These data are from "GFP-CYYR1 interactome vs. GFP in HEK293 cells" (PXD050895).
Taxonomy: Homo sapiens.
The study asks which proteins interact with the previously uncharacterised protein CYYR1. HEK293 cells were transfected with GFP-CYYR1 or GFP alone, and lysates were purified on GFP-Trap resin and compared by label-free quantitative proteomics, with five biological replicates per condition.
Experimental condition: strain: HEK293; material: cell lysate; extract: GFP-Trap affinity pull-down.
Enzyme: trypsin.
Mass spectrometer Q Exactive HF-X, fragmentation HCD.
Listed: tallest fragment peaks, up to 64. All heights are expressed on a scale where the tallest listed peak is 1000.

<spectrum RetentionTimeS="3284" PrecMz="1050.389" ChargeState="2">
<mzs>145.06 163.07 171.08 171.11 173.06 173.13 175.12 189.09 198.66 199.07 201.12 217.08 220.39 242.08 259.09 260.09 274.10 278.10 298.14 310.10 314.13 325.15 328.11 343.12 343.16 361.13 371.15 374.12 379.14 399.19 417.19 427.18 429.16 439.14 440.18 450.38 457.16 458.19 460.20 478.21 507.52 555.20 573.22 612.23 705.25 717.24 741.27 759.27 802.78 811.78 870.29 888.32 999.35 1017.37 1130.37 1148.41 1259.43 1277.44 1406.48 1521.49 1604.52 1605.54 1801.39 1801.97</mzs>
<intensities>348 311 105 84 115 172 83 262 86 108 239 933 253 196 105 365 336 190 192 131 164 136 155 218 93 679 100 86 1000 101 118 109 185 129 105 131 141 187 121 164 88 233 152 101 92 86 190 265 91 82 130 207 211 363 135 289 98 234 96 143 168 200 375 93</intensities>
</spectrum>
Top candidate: SGPTDDGEEEMEEDTVTN[+0.9840]GS
Confidence: near certain, 99%
Calculated mass: 2098.7644 Da
Matched intensity: 72%
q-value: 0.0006
Protein match: U2 small nuclear ribonucleoprotein A' (SNRPA1, P09661)
Position in protein: 236-255
Organism: Homo sapiens
Stretches of unproven order: S1-G2, P3-T4, G7-E8, G19-S20
Fragment matches: y2 = 163.07, y3 = 278.10, y4 = 379.14, y5 = 478.21, b2 = 145.06, b4 = 343.16, b5 = 458.19, b6 = 573.22, b8 = 759.27, b9 = 888.32, b10 = 1017.37, b11 = 1148.41, b12 = 1277.44, b13 = 1406.48, b14 = 1521.49, y3-H2O = 260.09, y4-H2O = 361.13, y5-H2O = 460.20, b4-H2O = 325.15, b5-H2O = 440.18, b6-H2O = 555.20, b7-H2O = 612.23, b8-H2O = 741.27, b10-H2O = 999.35, b12-H2O = 1259.43, int. DG = 173.06, int. TV-CO = 173.13, int. TD-CO = 189.09, int. TD-H2O = 199.07, int. TV = 201.12, int. TD = 217.08, int. EE = 259.09, int. TN[+0.9840]G = 274.10, int. PTD = 314.13, int. GPTD = 371.15, int. EED = 374.12, int. DTVT = 417.19, int. PTDD = 429.16